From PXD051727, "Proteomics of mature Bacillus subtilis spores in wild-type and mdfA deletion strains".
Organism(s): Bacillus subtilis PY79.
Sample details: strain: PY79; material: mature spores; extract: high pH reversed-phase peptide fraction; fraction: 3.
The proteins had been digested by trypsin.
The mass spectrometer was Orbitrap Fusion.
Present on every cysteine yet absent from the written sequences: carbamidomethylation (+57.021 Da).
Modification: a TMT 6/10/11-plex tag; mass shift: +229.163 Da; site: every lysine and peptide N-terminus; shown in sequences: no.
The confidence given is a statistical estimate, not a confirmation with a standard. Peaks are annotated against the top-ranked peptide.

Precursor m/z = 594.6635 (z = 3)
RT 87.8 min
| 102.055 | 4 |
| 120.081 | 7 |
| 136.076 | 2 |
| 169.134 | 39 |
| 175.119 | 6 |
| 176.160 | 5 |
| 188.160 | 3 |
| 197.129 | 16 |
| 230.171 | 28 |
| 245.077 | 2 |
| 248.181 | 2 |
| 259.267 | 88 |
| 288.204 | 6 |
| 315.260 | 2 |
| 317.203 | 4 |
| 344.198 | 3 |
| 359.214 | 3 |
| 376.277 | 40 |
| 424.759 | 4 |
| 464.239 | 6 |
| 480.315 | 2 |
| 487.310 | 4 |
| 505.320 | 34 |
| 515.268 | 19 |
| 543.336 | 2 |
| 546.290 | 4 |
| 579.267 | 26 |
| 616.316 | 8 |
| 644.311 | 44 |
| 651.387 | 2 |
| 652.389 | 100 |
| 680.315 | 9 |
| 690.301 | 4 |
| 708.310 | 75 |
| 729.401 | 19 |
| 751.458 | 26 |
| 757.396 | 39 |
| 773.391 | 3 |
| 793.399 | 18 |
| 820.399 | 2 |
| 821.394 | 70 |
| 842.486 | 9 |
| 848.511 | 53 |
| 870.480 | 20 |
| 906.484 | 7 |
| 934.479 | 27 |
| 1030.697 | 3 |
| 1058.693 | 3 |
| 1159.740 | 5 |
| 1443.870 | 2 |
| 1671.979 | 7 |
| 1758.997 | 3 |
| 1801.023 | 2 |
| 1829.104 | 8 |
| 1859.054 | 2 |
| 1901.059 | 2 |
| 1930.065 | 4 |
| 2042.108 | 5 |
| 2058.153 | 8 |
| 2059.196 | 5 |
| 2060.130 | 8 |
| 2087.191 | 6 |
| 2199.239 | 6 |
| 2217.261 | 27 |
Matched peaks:
y1	376.277
y2	505.320
y3	652.389
y4	751.458
y5	848.511
y5++	424.759
b1	317.203
b2	464.239
b3	579.267
b4	708.310
b5	821.394
b6	934.479
y2-H2O	487.310
b3-CH4SO	515.268
b4-CH4SO	644.311
b4-H2O	690.301
b5-CH4SO	757.396
b6-CH4SO	870.480
a4	680.315
a5	793.399
a6	906.484
internal-PV-CO	169.134
internal-PV	197.129
internal-DE	245.077
internal-PVF	344.198
imm(E)	102.055
imm(F)	120.081
intact tag	230.171
Rank 1: SM[+15.9949]DELLPVFEK
Match confidence: very strong, 99%
Chemical formula: C75[13C]8H134N14[15N]2O24S; Precursor mass error: +0.0 ppm; Explained intensity: 72%; Cleavages seen: 10 of 10